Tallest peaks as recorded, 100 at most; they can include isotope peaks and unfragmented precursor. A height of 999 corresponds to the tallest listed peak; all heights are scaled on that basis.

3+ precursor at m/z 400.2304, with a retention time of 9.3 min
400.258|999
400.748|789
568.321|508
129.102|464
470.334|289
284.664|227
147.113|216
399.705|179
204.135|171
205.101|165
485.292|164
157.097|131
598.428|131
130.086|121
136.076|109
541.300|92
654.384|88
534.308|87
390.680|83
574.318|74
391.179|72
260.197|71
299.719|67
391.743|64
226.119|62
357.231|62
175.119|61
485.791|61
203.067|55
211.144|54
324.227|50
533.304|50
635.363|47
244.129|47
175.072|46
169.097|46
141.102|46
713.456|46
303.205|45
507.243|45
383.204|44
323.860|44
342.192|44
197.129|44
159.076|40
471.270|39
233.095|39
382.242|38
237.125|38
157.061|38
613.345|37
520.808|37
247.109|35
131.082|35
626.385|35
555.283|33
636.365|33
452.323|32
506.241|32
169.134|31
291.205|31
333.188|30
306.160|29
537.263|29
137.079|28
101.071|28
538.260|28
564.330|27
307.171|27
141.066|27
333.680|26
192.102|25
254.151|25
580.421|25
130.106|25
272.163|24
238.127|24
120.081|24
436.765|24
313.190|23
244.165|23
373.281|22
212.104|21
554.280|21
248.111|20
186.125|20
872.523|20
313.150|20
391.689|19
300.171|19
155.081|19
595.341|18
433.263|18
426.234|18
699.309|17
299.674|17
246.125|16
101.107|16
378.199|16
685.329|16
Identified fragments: 101.107: immonium K, 129.102: y1-H2O, 130.086: y1-NH3, 130.106: y1-H2O+i, 131.082: a2, 141.066: b2-H2O, 147.113: y1, 159.076: b2, 212.104: b3-H2O, 313.190: b7²⁺, 378.199: y4, 436.765: y9²⁺, 485.292: y10²⁺, 485.791: y10²⁺+i, 520.808: y11²⁺, 564.330: y12²⁺, 574.318: y6, 872.523: y9
Peptide: ASAPGLKPVSGSK, fairly high
Chemical formula: C52H91N15O17 | Theoretical neutral mass: 1197.6717 Da | Precursor error: -2.0 ppm | Matched intensity: 18% | Backbone bonds with an ion: 7 of 12 | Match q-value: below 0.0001 | Neutral mass: 1197.669 Da
Likely also present: SDKPLLK/2 at m/z 400.75, with 203.067: b2, 260.197: y2, 373.281: y3, 470.334: y4, 541.300: b5, 598.428: y5, 654.384: b6, 713.456: y6

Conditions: Species in the dataset: Cellulophaga lytica and Pseudosulfitobacter pseudonitzschiae. The peptides result from digestion with trypsin. Measured on Orbitrap Exploris 480 (HCD).